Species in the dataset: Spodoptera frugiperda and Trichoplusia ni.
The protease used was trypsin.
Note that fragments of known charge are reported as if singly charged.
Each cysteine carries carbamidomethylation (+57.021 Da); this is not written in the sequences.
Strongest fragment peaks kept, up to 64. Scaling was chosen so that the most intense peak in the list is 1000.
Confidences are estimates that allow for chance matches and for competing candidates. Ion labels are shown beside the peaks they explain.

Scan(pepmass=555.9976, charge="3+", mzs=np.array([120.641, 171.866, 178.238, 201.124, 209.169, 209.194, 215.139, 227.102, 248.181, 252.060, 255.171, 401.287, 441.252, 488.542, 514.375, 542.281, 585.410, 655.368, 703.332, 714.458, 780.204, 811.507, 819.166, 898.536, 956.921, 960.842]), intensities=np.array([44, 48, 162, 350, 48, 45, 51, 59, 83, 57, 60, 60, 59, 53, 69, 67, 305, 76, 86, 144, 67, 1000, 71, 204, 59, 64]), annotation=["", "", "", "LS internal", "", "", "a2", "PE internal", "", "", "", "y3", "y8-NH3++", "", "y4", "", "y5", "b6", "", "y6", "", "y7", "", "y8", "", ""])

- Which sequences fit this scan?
  1) IEDLLALSPEAILLR	confident

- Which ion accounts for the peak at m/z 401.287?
  The signal at m/z 401.287 is annotated y3: the last 3 residues (LLR), charge 1+.